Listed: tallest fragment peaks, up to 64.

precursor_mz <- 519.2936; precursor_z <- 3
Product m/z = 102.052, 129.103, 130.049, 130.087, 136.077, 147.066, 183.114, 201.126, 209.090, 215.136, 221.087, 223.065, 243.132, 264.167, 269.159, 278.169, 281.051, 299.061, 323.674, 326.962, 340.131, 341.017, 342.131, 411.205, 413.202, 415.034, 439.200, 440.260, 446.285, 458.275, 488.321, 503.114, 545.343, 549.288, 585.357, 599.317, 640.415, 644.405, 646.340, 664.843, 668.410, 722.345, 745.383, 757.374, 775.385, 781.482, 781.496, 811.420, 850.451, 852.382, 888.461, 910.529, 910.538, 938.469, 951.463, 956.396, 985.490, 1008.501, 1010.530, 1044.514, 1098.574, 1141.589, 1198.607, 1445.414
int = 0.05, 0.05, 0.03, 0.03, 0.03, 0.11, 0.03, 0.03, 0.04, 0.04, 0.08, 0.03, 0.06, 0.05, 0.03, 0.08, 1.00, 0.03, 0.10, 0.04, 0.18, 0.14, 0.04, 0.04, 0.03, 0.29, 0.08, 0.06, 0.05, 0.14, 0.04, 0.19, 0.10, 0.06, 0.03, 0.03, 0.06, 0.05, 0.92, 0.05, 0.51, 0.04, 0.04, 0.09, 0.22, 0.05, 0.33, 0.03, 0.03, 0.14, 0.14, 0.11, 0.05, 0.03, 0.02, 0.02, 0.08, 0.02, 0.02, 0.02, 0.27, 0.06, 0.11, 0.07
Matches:
1. RITSPLLEPSSVEK [very likely, 90%]
Modifications: none
Molecular formula: C68H118N18O23
Precursor mass error: -1.8 ppm
Explained intensity: 41%
Bond coverage: 6 of 13
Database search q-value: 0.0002
Residues whose order the peaks leave open: R1-S4, S10-K14
Peak assignments:
y5	549.288
y6	646.340
y6²⁺	323.674
y7	775.385
y8	888.461
b4	458.275
b5²⁺	278.169
b6	668.410
b7	781.496
b8	910.538
y1-H2O	129.103
y1-NH3	130.087
y7-H2O	757.374
b4-H2O	440.260
b5-H2O²⁺	269.159
a6	640.415

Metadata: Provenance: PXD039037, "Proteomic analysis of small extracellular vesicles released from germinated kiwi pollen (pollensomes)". Biological source: Actinidia chinensis. EVs pelleted by ultracentrifugation (100000 g) from germination medium, lysed in RIPA, S-trap trypsin digestion, RP-HPLC (C18 microflow) on TripleTOF 6600+, data-dependent acquisition (Top 30). Sample details: material: extracellular vesicles from pollen; treatment: germinated pollen; medium: germination medium (10% sucrose, boric acid, calcium nitrate). The protease used was trypsin. Tandem mass spectra were obtained on TripleTOF 6600.